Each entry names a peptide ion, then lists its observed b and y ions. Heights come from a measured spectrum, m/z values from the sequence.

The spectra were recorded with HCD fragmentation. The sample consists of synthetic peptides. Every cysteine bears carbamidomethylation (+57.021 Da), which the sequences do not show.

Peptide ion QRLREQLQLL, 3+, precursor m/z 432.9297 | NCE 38
132.102, 65 = y1
245.186, 12 = y2
277.680, 9 = b4++
285.167, 6 = b2
342.201, 26 = b5++
406.230, 80 = b6++
462.772, 60 = b7++
526.802, 100 = b8++
583.344, 6 = b9++
683.395, 7 = b5

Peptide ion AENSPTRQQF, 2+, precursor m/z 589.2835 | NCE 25
166.086, 9 = y1
201.087, 38 = b2
294.145, 7 = y2
315.130, 19 = b3
378.685, 1 = b7++
388.706, 17 = y6++
402.162, 30 = b4
422.203, 6 = y3
432.222, 3 = y7++
442.715, 8 = b8++
489.244, 20 = y8++
499.215, 2 = b5
506.744, 34 = b9++
553.765, 3 = y9++
578.305, 7 = y4
600.262, 2 = b6
679.352, 6 = y5
756.363, 19 = b7
776.405, 100 = y6
863.437, 29 = y7
884.422, 18 = b8
977.480, 35 = y8
1012.481, 9 = b9
1106.522, 1 = y9

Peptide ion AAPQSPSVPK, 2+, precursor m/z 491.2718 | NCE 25
143.081, 3 = b2
147.113, 1 = y1
240.134, 1 = b3
244.166, 4 = y2
368.193, 1 = b4
371.708, 1 = y7++
420.235, 100 = y8++
455.225, 1 = b5
455.753, 2 = y9++
527.319, 1 = y5
614.351, 4 = y6
738.378, 1 = b8
742.409, 1 = y7
839.462, 6 = y8

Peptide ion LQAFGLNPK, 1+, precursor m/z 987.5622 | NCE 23
244.166, 5 = y2
313.187, 9 = b3
358.208, 45 = y3
460.255, 5 = b4
471.293, 12 = y4
517.277, 9 = b5
528.314, 30 = y5
630.361, 23 = b6
675.382, 31 = y6
744.404, 100 = b7
746.420, 36 = y7
841.457, 5 = b8

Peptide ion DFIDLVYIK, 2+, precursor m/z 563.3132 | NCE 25
147.113, 7 = y1
260.197, 5 = y2
263.103, 56 = b2
376.187, 7 = b3
423.260, 16 = y3
432.265, 9 = y7++
491.214, 6 = b4
505.800, 3 = y8++
522.329, 13 = y4
604.298, 6 = b5
635.413, 18 = y5
703.366, 4 = b6
750.440, 89 = y6
863.524, 100 = y7
866.429, 3 = b7
979.513, 1 = b8
1010.592, 2 = y8

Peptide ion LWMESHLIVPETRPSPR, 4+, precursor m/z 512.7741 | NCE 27
175.119, 4 = y1
272.172, 15 = y2
300.171, 13 = b2
357.206, 11 = y6++
359.204, 1 = y3
392.676, 2 = b6++
449.218, 2 = b7++
456.257, 1 = y4
467.937, 4 = y12+++
470.254, 8 = y8++
496.948, 8 = y13+++
519.788, 6 = y9++
539.962, 8 = y14+++
576.330, 18 = y10++
583.642, 100 = y15+++
632.872, 14 = y11++
645.668, 48 = y16+++
701.402, 2 = y12++
713.405, 7 = y6
744.918, 4 = y13++
809.439, 2 = y14++
874.959, 2 = y15++

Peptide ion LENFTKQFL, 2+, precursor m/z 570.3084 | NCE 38
132.102, 43 = y1
243.134, 100 = b2
279.170, 28 = y2
357.177, 33 = b3
407.229, 11 = y3
504.245, 6 = b4
535.324, 33 = y4
605.293, 6 = b5
636.372, 20 = y5
733.388, 3 = b6
783.440, 6 = y6
861.446, 17 = b7
897.483, 5 = y7
1008.515, 3 = b8
1026.526, 2 = y8